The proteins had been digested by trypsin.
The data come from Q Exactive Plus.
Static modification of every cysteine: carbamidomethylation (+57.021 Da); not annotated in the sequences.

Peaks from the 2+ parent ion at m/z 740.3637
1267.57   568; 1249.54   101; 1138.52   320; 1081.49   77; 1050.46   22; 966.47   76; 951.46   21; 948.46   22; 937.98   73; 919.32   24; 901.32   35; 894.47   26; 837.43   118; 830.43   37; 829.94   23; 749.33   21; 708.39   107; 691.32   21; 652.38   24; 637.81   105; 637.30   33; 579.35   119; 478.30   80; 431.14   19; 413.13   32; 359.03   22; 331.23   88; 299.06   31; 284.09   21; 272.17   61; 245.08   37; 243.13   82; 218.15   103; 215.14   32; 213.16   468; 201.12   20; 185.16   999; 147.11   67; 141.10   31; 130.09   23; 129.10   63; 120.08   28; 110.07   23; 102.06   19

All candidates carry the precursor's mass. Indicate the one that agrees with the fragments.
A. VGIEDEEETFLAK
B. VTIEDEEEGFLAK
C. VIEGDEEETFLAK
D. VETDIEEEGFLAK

Which one? C, VIEGDEEETFLAK.

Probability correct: 99%
Assignments: [(147.11, "y1"), (218.15, "y2"), (331.23, "y3"), (478.30, "y4"), (579.35, "y5"), (708.39, "y6"), (837.43, "y7"), (966.47, "y8"), (1081.49, "y9"), (1138.52, "y10"), (1267.57, "y11"), (213.16, "b2"), (129.10, "y1-H2O"), (130.09, "y1-NH3"), (201.12, "y2-NH3"), (948.46, "y8-H2O"), (1249.54, "y11-H2O"), (185.16, "a2"), (215.14, "internal IE-CO"), (243.13, "internal IE"), (245.08, "internal DE"), (431.14, "internal EGDE"), (102.06, "E immonium"), (120.08, "F immonium")]